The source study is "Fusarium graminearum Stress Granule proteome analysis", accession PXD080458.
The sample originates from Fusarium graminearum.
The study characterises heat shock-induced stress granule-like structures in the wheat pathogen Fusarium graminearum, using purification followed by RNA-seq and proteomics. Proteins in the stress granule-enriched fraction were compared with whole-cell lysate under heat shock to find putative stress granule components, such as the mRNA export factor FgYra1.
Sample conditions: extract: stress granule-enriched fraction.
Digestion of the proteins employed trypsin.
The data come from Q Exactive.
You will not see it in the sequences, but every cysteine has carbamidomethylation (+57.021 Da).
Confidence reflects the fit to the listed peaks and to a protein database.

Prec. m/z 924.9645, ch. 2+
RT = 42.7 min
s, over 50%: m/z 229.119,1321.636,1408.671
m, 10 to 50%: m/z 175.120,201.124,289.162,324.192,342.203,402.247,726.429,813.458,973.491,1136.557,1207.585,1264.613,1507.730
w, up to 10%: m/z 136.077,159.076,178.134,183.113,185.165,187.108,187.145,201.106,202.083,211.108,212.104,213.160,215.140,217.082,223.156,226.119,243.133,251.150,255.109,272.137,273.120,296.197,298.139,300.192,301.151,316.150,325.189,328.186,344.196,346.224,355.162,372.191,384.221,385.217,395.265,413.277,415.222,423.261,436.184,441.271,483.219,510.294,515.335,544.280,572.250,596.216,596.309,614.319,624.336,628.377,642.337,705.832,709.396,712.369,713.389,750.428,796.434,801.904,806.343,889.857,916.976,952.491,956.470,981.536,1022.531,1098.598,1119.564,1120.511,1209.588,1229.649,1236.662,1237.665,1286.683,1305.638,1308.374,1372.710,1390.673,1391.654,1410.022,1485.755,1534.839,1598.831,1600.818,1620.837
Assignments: 175.120 is y1, 289.162 is y2, 402.247 is y3, 515.335 is y4, 726.429 is y6, 813.458 is y7, 973.491 is y8, 1136.557 is y9, 1207.585 is y10, 1264.613 is y11, 1321.636 is y12, 1408.671 is y13, 1507.730 is y14, 1620.837 is y15, 229.119 is b2, 342.203 is b3, 441.271 is b4, 713.389 is b8, 272.137 is y2-NH3, 385.217 is y3-NH3, 709.396 is y6-NH3, 796.434 is y7-NH3, 956.470 is y8-NH3, 1390.673 is y13-H2O, 1391.654 is y13-NH3, 801.904 is y15-H2O++, 211.108 is b2-H2O, 324.192 is b3-H2O, 423.261 is b4-H2O, 510.294 is b5-H2O, 624.336 is b7-H2O, 201.124 is a2, 413.277 is a4, 185.165 is int(VI-CO), 187.108 is int(VS), 202.083 is int(SGG), 212.104 is int(PN), 213.160 is int(VI), 273.120 is int(SGGA), 300.192 is int(IVS), 301.151 is int(VSGG), 325.189 is int(PNI), 136.077 is immonium Y
Candidate peptides:
* EVIVSGGAYCSPNILNR	0.99
Modified residues: only the fixed ones | Chemical formula: C79H129N23O26S | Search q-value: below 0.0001 | Measured neutral mass: 1847.914 Da | Order taken from the database: E1-V2, P12-N13